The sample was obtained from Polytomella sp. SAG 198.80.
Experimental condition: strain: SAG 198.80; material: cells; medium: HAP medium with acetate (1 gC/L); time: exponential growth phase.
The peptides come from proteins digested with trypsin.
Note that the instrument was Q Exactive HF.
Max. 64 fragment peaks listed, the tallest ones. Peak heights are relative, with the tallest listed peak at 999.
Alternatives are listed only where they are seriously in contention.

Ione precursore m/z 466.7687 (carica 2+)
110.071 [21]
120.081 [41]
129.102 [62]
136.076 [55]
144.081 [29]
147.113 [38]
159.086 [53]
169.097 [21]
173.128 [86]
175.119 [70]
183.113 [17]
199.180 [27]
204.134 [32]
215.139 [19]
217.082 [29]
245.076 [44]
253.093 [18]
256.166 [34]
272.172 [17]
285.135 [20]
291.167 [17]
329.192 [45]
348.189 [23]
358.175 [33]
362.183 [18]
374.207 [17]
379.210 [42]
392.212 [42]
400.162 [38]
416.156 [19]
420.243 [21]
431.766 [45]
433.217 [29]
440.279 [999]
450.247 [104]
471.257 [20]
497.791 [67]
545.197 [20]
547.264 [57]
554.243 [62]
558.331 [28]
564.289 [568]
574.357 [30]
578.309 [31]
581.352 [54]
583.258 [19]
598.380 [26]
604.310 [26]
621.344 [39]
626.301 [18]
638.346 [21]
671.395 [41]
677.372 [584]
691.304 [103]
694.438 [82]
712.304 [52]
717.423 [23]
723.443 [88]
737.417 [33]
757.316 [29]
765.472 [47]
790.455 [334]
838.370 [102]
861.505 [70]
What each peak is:
m/z 175.119: y1
m/z 379.210: y3
m/z 450.247: y4
m/z 564.289: y5
m/z 677.372: y6
m/z 790.455: y7
m/z 256.166: b3
m/z 362.183: y3-NH3
m/z 433.217: y4-NH3
m/z 547.264: y5-NH3
m/z 120.081: F immonium
Shortlist:
- AALLNAGFR: firm
Elemental formula: C42H69N13O11
Theoretical neutral mass: 931.5240 Da
Error: -1.2 ppm
Bond coverage: 6 of 8
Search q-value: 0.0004
Observed mass: 931.523 Da
Order taken from the database: G7-F8